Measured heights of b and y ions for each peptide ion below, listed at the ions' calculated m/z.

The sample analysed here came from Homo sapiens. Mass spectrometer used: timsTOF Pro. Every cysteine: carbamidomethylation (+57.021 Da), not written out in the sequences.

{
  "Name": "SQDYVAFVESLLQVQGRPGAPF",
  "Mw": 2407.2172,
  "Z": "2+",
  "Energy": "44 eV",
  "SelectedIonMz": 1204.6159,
  "peaks": [[263.1390, 62.94, "y2"], [488.2504, 49.15, "y5"], [593.2566, 56.88, "b5"], [644.3515, 100.00, "y6"], [664.2937, 29.32, "b6"], [701.3729, 63.77, "y7"], [811.3621, 56.05, "b7"], [829.4315, 37.06, "y8"], [910.4305, 57.76, "b8"], [928.4999, 70.70, "y9"], [1039.4731, 62.94, "b9"], [1056.5585, 38.79, "y10"], [1126.5051, 21.56, "b10"], [1169.6426, 52.59, "y11"], [1239.5892, 44.82, "b11"], [1352.6732, 46.56, "b12"], [1369.7587, 43.97, "y13"], [1498.8013, 40.53, "y14"]]
}

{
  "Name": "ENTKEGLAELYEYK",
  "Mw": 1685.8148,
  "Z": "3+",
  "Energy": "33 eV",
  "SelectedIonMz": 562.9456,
  "peaks": [[310.1761, 62.06, "y2"], [422.2140, 81.59, "b8^2"], [439.2187, 21.84, "y3"], [602.2780, 86.23, "b5"], [602.2820, 58.64, "y4"], [659.2995, 94.24, "b6"], [715.3661, 89.65, "y5"], [722.3719, 100.00, "y12^2"], [844.4087, 75.88, "y6"], [915.4458, 79.30, "y7"], [972.4633, 63.23, "b9"], [1028.5299, 55.18, "y8"], [1214.5940, 44.82, "y10"]]
}

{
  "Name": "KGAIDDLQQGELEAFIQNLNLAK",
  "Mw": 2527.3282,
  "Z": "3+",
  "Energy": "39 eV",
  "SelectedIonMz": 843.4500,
  "peaks": [[331.2340, 18.86, "y3"], [370.2449, 43.99, "b4"], [421.2243, 70.26, "b8^2"], [445.2769, 59.42, "y4"], [457.2769, 48.56, "y8^2"], [485.2536, 53.71, "b9^2"], [485.2718, 82.86, "b5"], [513.7643, 71.44, "b10^2"], [530.8111, 75.44, "y9^2"], [558.3610, 28.00, "y5"], [566.3297, 50.88, "y10^2"], [578.2856, 58.84, "b11^2"], [600.2988, 58.84, "b6"], [630.8510, 61.13, "y11^2"], [634.8277, 100.00, "b12^2"], [672.4039, 43.43, "y6"], [687.3930, 43.43, "y12^2"], [699.3490, 86.87, "b13^2"], [713.3828, 51.42, "b7"], [734.8676, 59.42, "b14^2"], [780.4250, 31.42, "y14^2"], [800.4625, 83.45, "y7"], [808.4017, 41.14, "b15^2"], [841.4414, 13.71, "b8"], [844.4543, 40.58, "y15^2"], [908.4836, 45.70, "y16^2"], [913.5466, 38.28, "y8"], [969.5000, 42.85, "b9"], [1026.5215, 35.42, "b10"], [1042.5366, 30.86, "b19^2"], [1060.6150, 50.29, "y9"], [1131.6521, 27.42, "y10"], [1155.5641, 81.15, "b11"], [1260.6947, 36.57, "y11"], [1373.7787, 13.15, "y12"], [1397.6907, 29.71, "b13"], [1615.7963, 17.71, "b15"]]
}

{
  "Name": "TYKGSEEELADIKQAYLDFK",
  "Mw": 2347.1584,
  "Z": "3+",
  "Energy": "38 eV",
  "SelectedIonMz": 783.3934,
  "peaks": [[294.1812, 38.77, "y2"], [506.7767, 33.91, "y8^2"], [519.2429, 52.44, "b9^2"], [522.2922, 45.39, "y4"], [563.3188, 29.52, "y9^2"], [656.3508, 39.21, "y11^2"], [666.3093, 34.35, "b6"], [685.3555, 18.95, "y5"], [756.3926, 15.86, "y6"], [795.3519, 25.56, "b7"], [796.8937, 3.96, "b14^2"], [884.4512, 22.02, "y7"], [924.3945, 22.91, "b8"], [970.4860, 100.00, "b17^2"], [978.4835, 28.64, "y17^2"], [1012.5462, 29.96, "y8"], [1027.9995, 46.26, "b18^2"], [1042.5310, 68.26, "y18^2"], [1125.6302, 22.46, "y9"], [1223.5426, 20.70, "b11"]]
}

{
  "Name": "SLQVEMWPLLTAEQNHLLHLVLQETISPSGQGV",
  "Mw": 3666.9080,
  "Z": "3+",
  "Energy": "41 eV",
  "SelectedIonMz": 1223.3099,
  "peaks": [[329.1819, 42.31, "b3"], [428.2504, 26.29, "b4"], [544.2726, 20.51, "y6"], [557.2930, 56.40, "b5"], [631.3046, 41.67, "y7"], [688.3334, 36.55, "b6"], [845.4363, 25.00, "y9"], [874.4128, 25.00, "b7"], [971.4655, 33.33, "b8"], [1084.5496, 19.87, "b9"], [1102.5375, 49.37, "y11"], [1283.6962, 5.77, "b22^2"], [1314.6899, 100.00, "y13"], [1397.7585, 55.76, "y26^2"], [1670.3739, 24.35, "y30^2"]]
}

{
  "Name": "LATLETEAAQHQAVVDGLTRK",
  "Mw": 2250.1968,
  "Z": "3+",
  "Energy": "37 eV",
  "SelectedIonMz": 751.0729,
  "peaks": [[528.3028, 44.53, "b5"], [574.3671, 73.10, "y5"], [612.3464, 59.67, "y11^2"], [682.8439, 8.40, "b13^2"], [747.4128, 94.97, "y14^2"], [758.3931, 9.24, "b7"], [788.4625, 42.85, "y7"], [811.9341, 72.27, "y15^2"], [862.4579, 72.27, "y16^2"], [887.5309, 61.33, "y8"], [900.4673, 41.19, "b9"], [926.9792, 100.00, "y17^2"], [958.5680, 22.69, "y9"], [983.5212, 70.61, "y18^2"], [1034.0450, 41.19, "y19^2"], [1069.5636, 41.19, "y20^2"], [1351.7440, 90.77, "y12"]]
}

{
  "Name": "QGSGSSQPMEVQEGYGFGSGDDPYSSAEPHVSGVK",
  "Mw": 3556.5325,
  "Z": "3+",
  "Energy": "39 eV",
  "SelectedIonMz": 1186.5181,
  "peaks": [[632.2634, 62.16, "b7"], [723.4148, 81.54, "y7"], [822.8787, 100.00, "y16^2"], [989.3993, 60.21, "b10"], [1285.0775, 53.42, "y25^2"], [1345.5688, 50.49, "b13"]]
}

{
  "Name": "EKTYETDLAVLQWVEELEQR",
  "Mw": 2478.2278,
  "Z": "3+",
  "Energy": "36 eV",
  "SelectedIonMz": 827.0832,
  "peaks": [[303.1775, 39.40, "y2"], [359.1925, 49.10, "b3"], [451.7325, 100.00, "y7^2"], [490.7322, 60.60, "b8^2"], [522.2559, 42.43, "b4"], [526.2507, 54.54, "b9^2"], [544.7722, 82.42, "y8^2"], [545.3042, 98.78, "y4"], [575.7850, 54.54, "b10^2"], [608.8015, 44.85, "y9^2"], [632.3270, 65.48, "b11^2"], [651.2985, 39.99, "b5"], [674.3468, 36.35, "y5"], [696.3563, 66.06, "b12^2"], [750.3963, 58.79, "y12^2"], [752.3461, 46.66, "b6"], [789.3959, 39.40, "b13^2"], [803.3893, 70.90, "y6"], [867.3730, 43.04, "b7"], [902.4578, 64.84, "y7"], [903.4514, 43.63, "b15^2"], [980.4571, 41.21, "b8"], [1051.4943, 35.16, "b9"], [1088.5371, 40.60, "y8"], [1089.0360, 32.74, "b18^2"], [1150.5626, 30.30, "b10"], [1216.5957, 38.79, "y9"], [1263.6467, 39.40, "b11"], [1391.7053, 33.94, "b12"]]
}

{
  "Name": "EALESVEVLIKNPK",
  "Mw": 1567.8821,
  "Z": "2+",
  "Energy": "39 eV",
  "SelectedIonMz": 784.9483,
  "peaks": [[244.1656, 100.00, "y2"], [314.1711, 43.92, "b3"], [358.2085, 76.61, "y3"], [443.2137, 78.52, "b4"], [486.3035, 80.37, "y4"], [530.2457, 71.04, "b5"], [599.3875, 75.68, "y5"], [712.4716, 68.21, "y6"], [758.3567, 74.76, "b7"], [811.5400, 54.20, "y7"], [857.4251, 53.27, "b8"], [940.5826, 47.66, "y8"], [970.5092, 36.45, "b9"], [1039.6510, 42.07, "y9"], [1126.6830, 55.13, "y10"]]
}

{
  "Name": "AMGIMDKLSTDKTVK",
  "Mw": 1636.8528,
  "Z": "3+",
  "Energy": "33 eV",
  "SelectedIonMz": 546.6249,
  "peaks": [[510.3084, 74.46, "y9^2"], [590.3508, 77.29, "y5"], [633.3421, 100.00, "y11^2"], [691.3985, 50.34, "y6"], [718.3949, 80.13, "y13^2"], [778.4305, 60.99, "y7"], [891.5146, 46.80, "y8"], [1134.6365, 38.31, "y10"], [1265.6770, 29.08, "y11"]]
}

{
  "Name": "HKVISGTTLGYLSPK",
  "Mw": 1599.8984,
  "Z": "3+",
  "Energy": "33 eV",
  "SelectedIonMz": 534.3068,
  "peaks": [[266.1612, 78.12, "b2"], [331.1976, 41.14, "y3"], [365.2296, 50.00, "b3"], [607.3450, 37.50, "y5"], [664.3665, 100.00, "y6"], [723.4148, 36.99, "b7"], [824.4625, 45.83, "b8"], [878.4982, 31.25, "y8"], [979.5459, 31.25, "y9"], [994.5680, 29.69, "b10"]]
}